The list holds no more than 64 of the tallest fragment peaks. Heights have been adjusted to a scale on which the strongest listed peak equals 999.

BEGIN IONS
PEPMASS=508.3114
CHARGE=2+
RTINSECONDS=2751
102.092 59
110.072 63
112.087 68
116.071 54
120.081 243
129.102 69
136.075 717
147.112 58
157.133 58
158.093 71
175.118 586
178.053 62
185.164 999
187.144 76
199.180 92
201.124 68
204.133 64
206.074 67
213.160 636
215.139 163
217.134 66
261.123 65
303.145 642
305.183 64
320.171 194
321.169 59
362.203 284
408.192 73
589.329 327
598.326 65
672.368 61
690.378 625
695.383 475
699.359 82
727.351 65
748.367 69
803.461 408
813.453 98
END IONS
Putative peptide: VLITGGIGTGK
ID confidence: firm, 99%
Other contenders: none in contention
Mods: none
Elemental formula: C45H82N12O14
Calculated monoisotopic mass: 1014.6073 Da
Intensity explained: 48%
Observed mass: 1014.608 Da
Residues whose order the peaks leave open: V1-L2, G5-I7
Annotation:
- y1-H2O, 129.102
- y1, 147.112
- a2, 185.164
- int IT-CO, 187.144
- y2, 204.133
- b2, 213.160
- int IT, 215.139
- y3, 305.183
- y4, 362.203
- y7, 589.329
- y8-H2O, 672.368
- y8, 690.378
- y9, 803.461

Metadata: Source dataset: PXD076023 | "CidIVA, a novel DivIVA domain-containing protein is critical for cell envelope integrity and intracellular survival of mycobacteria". Experimental condition: organism: Mycobacterium smegmatis; material: cell lysate immunoprecipitate; treatment: anti-FLAG pull-down; time: 12 h growth. Proteolytic enzyme: trypsin. The fragmentation method was HCD, and the measurements were made on orbitrap.